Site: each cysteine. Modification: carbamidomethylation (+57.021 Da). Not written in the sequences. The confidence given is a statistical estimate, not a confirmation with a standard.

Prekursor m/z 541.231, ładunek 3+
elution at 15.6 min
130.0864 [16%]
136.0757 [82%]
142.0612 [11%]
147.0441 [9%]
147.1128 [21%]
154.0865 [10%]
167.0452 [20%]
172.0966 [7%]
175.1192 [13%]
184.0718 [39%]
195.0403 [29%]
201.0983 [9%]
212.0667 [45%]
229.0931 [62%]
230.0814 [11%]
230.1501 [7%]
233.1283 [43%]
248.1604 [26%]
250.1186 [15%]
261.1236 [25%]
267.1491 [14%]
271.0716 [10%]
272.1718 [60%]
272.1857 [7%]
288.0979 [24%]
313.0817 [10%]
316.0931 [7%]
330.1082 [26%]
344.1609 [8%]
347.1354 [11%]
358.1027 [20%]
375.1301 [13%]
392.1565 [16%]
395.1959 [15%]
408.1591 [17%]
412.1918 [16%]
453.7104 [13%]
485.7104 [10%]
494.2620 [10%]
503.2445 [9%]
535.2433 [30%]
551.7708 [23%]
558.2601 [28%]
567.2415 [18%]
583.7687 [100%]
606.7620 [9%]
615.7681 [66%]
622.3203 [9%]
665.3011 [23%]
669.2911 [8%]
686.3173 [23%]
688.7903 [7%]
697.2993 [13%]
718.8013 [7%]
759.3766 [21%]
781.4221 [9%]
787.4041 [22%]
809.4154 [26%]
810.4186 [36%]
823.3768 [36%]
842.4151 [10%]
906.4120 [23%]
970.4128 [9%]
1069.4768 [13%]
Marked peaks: y9-CH4SO(2+) at 583.7687 | immonium Y at 136.0757 | y9(2+) at 615.7681 | b2 at 229.0931 | b2-NH3 at 212.0667 | int. YP-CO at 233.1283 | y6 at 823.3768 | y8-CH4SO(2+) at 535.2433 | y4 at 558.2601 | y2 at 248.1604 | int. YP at 261.1236 | y5 at 686.3173 | y10-CH4SO(2+) at 665.3011 | y7-CH4SO at 906.4120 | y6-CH4SO at 759.3766 | y1 at 147.1128 | y8(2+) at 567.2415 | int. PYM(ox) at 408.1591 | y1-NH3 at 130.0864 | b3 at 392.1565 | y6(2+) at 412.1918 | y3 at 395.1959 | y7-CH4SO(2+) at 453.7104 | y8-CH4SO at 1069.4768 | y10(2+) at 697.2993 | b3-NH3 at 375.1301 | y7(2+) at 485.7104 | y4-CH4SO at 494.2620 | a2 at 201.0983 | y5-CH4SO at 622.3203 | y9-H2O(2+) at 606.7620 | y7 at 970.4128 | y5-NH3 at 669.2911 | y2-H2O at 230.1501 | y10-NH3(2+) at 688.7903
First choice: NNYPYM(ox)HQYM(ox)TK (0.99)
Formula: C71H100N18O22S2
Intensity explained: 64%
Protein: Glutamate receptor ionotropic, NMDA 2A (Grin2a, P35436)
Taxon: Mus musculus
Observed mass: 1620.671 Da

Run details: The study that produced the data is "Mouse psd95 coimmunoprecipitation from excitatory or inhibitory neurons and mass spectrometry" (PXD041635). The sample was prepared from Mus musculus. Proteins were subjected to digestion with trypsin. Instrument: LTQ (fragmentation by HCD).